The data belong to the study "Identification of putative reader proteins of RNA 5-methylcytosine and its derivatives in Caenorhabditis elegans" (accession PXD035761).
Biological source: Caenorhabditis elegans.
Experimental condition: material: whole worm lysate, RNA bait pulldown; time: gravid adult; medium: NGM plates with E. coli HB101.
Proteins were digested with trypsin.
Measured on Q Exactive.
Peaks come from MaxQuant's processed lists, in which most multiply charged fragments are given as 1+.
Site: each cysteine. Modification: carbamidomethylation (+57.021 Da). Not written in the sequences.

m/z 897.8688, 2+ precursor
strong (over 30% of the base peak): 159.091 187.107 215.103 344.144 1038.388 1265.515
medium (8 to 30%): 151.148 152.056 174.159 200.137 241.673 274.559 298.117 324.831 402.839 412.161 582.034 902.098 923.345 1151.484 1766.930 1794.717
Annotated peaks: y_8 at 923.345, y_9 +D at 1038.388, y_10 +L at 1151.484, y_11 +N at 1265.515, b_2 +DV at 215.103, b_3 +E at 344.144, a_2 at 187.107, immonium W at 159.091
Proposed sequence: DVEWNLDSDSDDEQK
Probability correct: 90%
Mods: none
Formula: C73H107N19O34
Monoisotopic mass: 1793.7228 Da
Precursor mass error: +0.1 ppm
Matched intensity: 62%
Backbone bonds with an ion: 6 of 14
Protein match: Serine/threonine-protein kinase PRP4 homolog (prpf-4, Q19727)
Protein's organism: Caenorhabditis elegans
Neutral mass: 1793.723 Da